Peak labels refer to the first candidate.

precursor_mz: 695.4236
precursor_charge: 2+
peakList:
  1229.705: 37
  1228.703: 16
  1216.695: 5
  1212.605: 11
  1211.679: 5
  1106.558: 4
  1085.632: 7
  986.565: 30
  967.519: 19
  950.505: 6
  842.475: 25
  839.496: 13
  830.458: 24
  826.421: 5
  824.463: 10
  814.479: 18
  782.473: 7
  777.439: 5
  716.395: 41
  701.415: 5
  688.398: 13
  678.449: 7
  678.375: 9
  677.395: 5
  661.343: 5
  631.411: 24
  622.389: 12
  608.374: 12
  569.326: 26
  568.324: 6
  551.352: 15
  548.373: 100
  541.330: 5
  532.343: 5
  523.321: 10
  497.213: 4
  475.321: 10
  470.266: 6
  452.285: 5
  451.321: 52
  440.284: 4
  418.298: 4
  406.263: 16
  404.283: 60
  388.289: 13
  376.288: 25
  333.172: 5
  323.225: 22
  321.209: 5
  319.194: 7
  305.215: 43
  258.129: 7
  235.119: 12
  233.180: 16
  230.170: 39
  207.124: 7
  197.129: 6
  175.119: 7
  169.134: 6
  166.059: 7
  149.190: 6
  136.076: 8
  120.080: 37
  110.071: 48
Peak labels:
- y1 +K(+304.21), 451.321
- y2 +P, 548.373
- y4 +SF, 782.473
- y5 +G, 839.496
- y6 +F, 986.565
- b1 +(+304.21)-V, 404.283
- b2 +F, 551.352
- b3 +G, 608.374
- b5 +SF, 842.475
- b4-H2O, 677.395
- b5-H2O, 824.463
- a1, 376.288
- a5, 814.479
- immonium F, 120.080
- cleaved tag, 305.215
Top hit: (+304.21)-VFGSFPK(+304.21)
Match confidence: 98%
Other candidates: -
Modified residues: a TMTpro tag on the N-terminus and a TMTpro tag on K7
Monoisotopic mass: 1388.8313 Da
Backbone bonds with an ion: 5 of 6
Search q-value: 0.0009
Protein match: Glypican-3 (Gpc3, Q8CFZ4)
Protein positions: 206-212
Neutral mass: 1388.833 Da

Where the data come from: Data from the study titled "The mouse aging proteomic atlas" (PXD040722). Sampled organism(s): Mus musculus. Sample conditions: strain: C57BL/6J; genotype: wild type; mixed in run: ages 6, 15, 24 and 30 months. Digestion: trypsin. The instrument was Orbitrap Fusion Lumos.